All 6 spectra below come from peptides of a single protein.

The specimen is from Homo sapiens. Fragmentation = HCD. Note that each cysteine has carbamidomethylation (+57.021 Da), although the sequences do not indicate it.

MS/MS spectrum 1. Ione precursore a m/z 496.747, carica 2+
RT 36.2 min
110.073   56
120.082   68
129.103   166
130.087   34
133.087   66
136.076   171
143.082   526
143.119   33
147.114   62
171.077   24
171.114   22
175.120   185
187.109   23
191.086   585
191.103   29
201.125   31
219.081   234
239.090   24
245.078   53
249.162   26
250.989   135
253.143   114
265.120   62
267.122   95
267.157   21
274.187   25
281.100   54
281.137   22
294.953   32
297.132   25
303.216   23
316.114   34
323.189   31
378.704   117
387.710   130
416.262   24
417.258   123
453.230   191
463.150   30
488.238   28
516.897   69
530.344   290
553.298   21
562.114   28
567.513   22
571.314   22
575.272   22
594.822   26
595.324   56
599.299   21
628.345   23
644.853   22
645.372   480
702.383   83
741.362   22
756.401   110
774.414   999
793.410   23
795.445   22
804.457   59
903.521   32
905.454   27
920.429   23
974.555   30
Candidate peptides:
* SMEDLNKR: secure, 99%
Annotated peaks:
m/z 175.120: y1
m/z 303.216: y2
m/z 417.258: y3
m/z 530.344: y4
m/z 645.372: y5
m/z 323.189: y5(2+)
m/z 774.414: y6
m/z 387.710: y6(2+)
m/z 905.454: y7
m/z 453.230: y7(2+)
m/z 219.081: b2
m/z 463.150: b4
m/z 628.345: y5-NH3
m/z 756.401: y6-H2O
m/z 378.704: y6-H2O(2+)
m/z 191.086: a2
m/z 488.238: precursor-NH3(2+)
m/z 245.078: internal ED

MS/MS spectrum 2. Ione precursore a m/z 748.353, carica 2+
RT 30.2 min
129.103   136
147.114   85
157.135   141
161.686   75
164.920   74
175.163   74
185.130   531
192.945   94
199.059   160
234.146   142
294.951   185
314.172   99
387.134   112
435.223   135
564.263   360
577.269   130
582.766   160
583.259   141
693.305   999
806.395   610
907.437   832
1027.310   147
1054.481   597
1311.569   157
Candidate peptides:
* LAEQM[+15.9949]TIEENSSK: secure, 99%
Annotated peaks:
m/z 147.114: y1
m/z 234.146: y2
m/z 435.223: y4
m/z 564.263: y5
m/z 693.305: y6
m/z 806.395: y7
m/z 907.437: y8
m/z 1054.481: y9
m/z 1311.569: y11
m/z 185.130: b2
m/z 314.172: b3
m/z 129.103: y1-H2O
m/z 582.766: y10-H2O(2+)
m/z 583.259: y10-NH3(2+)
m/z 157.135: a2

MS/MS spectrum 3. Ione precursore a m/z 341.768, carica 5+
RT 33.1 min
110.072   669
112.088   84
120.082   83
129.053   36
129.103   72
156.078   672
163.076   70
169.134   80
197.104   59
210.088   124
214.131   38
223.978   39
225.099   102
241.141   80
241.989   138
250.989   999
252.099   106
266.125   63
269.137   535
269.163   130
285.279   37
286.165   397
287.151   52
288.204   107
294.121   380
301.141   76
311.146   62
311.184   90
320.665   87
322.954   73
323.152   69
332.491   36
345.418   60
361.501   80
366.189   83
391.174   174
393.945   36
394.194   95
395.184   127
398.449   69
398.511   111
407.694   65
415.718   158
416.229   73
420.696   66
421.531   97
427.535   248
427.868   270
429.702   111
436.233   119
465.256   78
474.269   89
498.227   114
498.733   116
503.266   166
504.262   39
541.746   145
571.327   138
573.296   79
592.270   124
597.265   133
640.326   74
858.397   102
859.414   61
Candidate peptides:
* NGRPPTSHSMHSFLH: secure, 99%
Annotated peaks:
m/z 156.078: y1
m/z 269.163: y2
m/z 416.229: y3
m/z 503.266: y4
m/z 640.326: y5
m/z 320.665: y5(2+)
m/z 858.397: y7
m/z 429.702: y7(2+)
m/z 498.227: y8(2+)
m/z 332.491: y8(3+)
m/z 541.746: y9(2+)
m/z 361.501: y9(3+)
m/z 592.270: y10(2+)
m/z 395.184: y10(3+)
m/z 427.535: y11(3+)
m/z 420.696: y7-H2O(2+)
m/z 311.146: b3-NH3
m/z 311.184: internal GRP
m/z 110.072: imm. H
m/z 112.088: imm. R-NH3
m/z 120.082: imm. F
m/z 427.868: y11(3+) isotope
m/z 498.733: y8(2+) isotope

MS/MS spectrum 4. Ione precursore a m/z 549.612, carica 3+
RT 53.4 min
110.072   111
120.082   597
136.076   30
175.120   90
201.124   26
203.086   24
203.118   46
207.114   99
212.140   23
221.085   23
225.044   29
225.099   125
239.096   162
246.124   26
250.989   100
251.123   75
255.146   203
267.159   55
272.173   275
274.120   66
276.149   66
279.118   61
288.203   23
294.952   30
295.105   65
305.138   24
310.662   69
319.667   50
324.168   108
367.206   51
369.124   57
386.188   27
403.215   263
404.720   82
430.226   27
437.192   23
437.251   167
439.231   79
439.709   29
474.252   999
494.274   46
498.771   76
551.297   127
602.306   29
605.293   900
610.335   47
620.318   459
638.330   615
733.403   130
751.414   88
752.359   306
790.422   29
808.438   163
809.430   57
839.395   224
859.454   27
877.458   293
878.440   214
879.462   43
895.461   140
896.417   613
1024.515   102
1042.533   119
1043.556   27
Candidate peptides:
* HSVIGGSLGSFMAMPR: secure, 99%
Annotated peaks:
m/z 175.120: y1
m/z 272.173: y2
m/z 403.215: y3
m/z 474.252: y4
m/z 605.293: y5
m/z 752.359: y6
m/z 839.395: y7
m/z 896.417: y8
m/z 225.099: b2
m/z 324.168: b3
m/z 437.251: b4
m/z 494.274: b5
m/z 551.297: b6
m/z 276.149: b6(2+)
m/z 638.330: b7
m/z 319.667: b7(2+)
m/z 751.414: b8
m/z 808.438: b9
m/z 404.720: b9(2+)
m/z 895.461: b10
m/z 1042.533: b11
m/z 255.146: y2-NH3
m/z 386.188: y3-NH3
m/z 439.709: y8-H2O(2+)
m/z 620.318: b7-H2O
m/z 310.662: b7-H2O(2+)
m/z 733.403: b8-H2O
m/z 367.206: b8-H2O(2+)
m/z 790.422: b9-H2O
m/z 877.458: b10-H2O
m/z 439.231: b10-H2O(2+)
m/z 1024.515: b11-H2O
m/z 610.335: a7
m/z 201.124: internal SL
m/z 203.086: internal MA
m/z 251.123: internal FM-CO
m/z 279.118: internal FM
m/z 110.072: imm. H
m/z 120.082: imm. F

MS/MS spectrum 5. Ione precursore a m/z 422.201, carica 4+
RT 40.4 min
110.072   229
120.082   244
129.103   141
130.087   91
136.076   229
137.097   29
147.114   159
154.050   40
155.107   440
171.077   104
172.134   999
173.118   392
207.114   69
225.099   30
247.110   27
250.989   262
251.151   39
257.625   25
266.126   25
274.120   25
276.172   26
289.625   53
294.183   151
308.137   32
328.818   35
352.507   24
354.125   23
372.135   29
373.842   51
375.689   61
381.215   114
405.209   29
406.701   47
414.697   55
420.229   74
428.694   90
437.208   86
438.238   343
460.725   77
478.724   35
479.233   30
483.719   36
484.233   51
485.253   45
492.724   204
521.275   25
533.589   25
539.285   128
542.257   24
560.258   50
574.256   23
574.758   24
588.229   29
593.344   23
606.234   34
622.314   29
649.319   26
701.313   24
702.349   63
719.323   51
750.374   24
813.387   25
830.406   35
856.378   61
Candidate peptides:
* SM[+15.9949]HSFLHQYTGSFK: secure, 99%
Annotated peaks:
m/z 147.114: y1
m/z 294.183: y2
m/z 381.215: y3
m/z 438.238: y4
m/z 539.285: y5
m/z 702.349: y6
m/z 830.406: y7
m/z 484.233: y8(2+)
m/z 533.589: y13(3+)
m/z 372.135: b3
m/z 606.234: b5
m/z 719.323: b6
m/z 856.378: b7
m/z 428.694: b7(2+)
m/z 492.724: b8(2+)
m/z 328.818: b8(3+)
m/z 574.256: b9(2+)
m/z 129.103: y1-H2O
m/z 130.087: y1-NH3
m/z 276.172: y2-H2O
m/z 420.229: y4-H2O
m/z 521.275: y5-H2O
m/z 813.387: y7-NH3
m/z 406.701: y7-H2O(2+)
m/z 649.319: y11-NH3(2+)
m/z 171.077: b2-CH4SO
m/z 308.137: b3-CH4SO
m/z 354.125: b3-H2O
m/z 588.229: b5-H2O
m/z 701.313: b6-H2O
m/z 483.719: b8-H2O(2+)
m/z 225.099: internal HS
m/z 251.151: internal LH
m/z 266.126: internal HQ
m/z 485.253: internal HSFL
m/z 110.072: imm. H
m/z 120.082: imm. F
m/z 136.076: imm. Y
m/z 574.758: b9(2+) isotope

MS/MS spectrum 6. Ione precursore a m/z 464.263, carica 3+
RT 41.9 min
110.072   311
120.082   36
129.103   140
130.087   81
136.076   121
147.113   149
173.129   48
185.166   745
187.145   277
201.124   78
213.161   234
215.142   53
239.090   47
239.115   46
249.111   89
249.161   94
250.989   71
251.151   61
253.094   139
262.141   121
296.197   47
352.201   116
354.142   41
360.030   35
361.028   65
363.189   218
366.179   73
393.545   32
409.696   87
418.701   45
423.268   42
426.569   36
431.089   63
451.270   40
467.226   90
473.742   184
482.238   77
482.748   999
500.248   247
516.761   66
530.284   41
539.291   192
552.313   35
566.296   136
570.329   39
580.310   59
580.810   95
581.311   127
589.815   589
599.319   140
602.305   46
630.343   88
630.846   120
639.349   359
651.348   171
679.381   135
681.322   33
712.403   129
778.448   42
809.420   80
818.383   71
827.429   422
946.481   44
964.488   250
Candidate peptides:
* IVTLHDIVHTDK: secure, 99%
Annotated peaks:
m/z 147.113: y1
m/z 262.141: y2
m/z 363.189: y3
m/z 500.248: y4
m/z 599.319: y5
m/z 712.403: y6
m/z 827.429: y7
m/z 964.488: y8
m/z 482.748: y8(2+)
m/z 539.291: y9(2+)
m/z 589.815: y10(2+)
m/z 393.545: y10(3+)
m/z 639.349: y11(2+)
m/z 426.569: y11(3+)
m/z 213.161: b2
m/z 679.381: b6
m/z 129.103: y1-H2O
m/z 130.087: y1-NH3
m/z 482.238: y4-H2O
m/z 581.311: y5-H2O
m/z 809.420: y7-H2O
m/z 946.481: y8-H2O
m/z 473.742: y8-H2O(2+)
m/z 530.284: y9-H2O(2+)
m/z 580.810: y10-H2O(2+)
m/z 630.343: y11-H2O(2+)
m/z 296.197: b3-H2O
m/z 185.166: a2
m/z 173.129: internal VT-CO
m/z 187.145: internal TL-CO
m/z 201.124: internal VT
m/z 215.142: internal TL
m/z 239.115: internal HT
m/z 251.151: internal LH
m/z 253.094: internal HD
m/z 352.201: internal TLH
m/z 354.142: internal HTD
m/z 366.179: internal LHD
m/z 451.270: internal VTLH
m/z 467.226: internal TLHD
m/z 110.072: imm. H
m/z 630.846: y11-H2O(2+) isotope

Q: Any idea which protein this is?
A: Cyclin-dependent kinase 17 (CDK17, Q00537).

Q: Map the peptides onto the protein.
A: LAEQMTIEENSSK (25-37), NGRPPTSHSMHSFLH (45-59), SMHSFLHQYTGSFK (53-66), HSVIGGSLGSFMAMPR (74-89), SMEDLNKR (137-144), IVTLHDIVHTDK (250-261).

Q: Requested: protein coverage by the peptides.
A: Sequence coverage: 71/523 residues, 14%.